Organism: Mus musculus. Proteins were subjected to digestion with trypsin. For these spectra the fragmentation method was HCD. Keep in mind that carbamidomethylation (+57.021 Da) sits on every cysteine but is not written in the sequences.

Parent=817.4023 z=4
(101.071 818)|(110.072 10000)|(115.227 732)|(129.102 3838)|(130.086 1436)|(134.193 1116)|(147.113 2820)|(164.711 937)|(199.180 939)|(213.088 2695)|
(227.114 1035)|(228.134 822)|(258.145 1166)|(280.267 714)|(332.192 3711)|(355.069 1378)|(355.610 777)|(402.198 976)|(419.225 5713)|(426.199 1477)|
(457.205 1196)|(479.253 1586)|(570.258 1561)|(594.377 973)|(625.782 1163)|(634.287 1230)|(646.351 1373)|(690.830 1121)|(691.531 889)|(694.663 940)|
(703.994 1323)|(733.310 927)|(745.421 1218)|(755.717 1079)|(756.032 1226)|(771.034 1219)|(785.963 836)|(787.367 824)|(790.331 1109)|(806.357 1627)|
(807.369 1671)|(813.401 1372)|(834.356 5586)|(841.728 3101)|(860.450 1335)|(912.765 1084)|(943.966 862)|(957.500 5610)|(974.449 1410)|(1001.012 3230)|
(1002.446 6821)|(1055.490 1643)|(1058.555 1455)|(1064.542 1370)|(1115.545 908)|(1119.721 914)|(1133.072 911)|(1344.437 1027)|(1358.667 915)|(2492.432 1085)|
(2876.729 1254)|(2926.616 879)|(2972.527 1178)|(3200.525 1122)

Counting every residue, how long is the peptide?
30 residues long.

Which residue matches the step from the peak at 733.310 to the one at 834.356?
The spacing comes out at 101.046. That corresponds to threonine (T), residue mass 101.048.

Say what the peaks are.
147.11 -> y1, 332.19 -> y3, 419.23 -> y4, 646.35 -> y6, 745.42 -> y7, 860.45 -> y8, 957.50 -> y9, 479.25 -> y9^2+, 1058.56 -> y10, 943.97 -> y17^2+, 1064.54 -> y19^2+, 1133.07 -> y20^2+, 755.72 -> y20^3+, 733.31 -> b7, 834.36 -> b8, 1002.45 -> b10, 570.26 -> b11^2+, 634.29 -> b12^2+, 690.83 -> b13^2+, 1055.49 -> b19^2+, 703.99 -> b19^3+, 129.10 -> y1-H2O, 130.09 -> y1-NH3, 258.15 -> y2-NH3, 402.20 -> y4-NH3, 227.11 -> b2-NH3, 457.21 -> b9-H2O^2+, 974.45 -> a10, 213.09 -> internal PD, 228.13 -> internal LN, 426.20 -> internal PDVN, 101.07 -> Imm-Q, 110.07 -> Imm-H

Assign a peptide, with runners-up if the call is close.
SREESSGTPAHQLNLRGCEVTPDVNISGQK
P(correct): 99%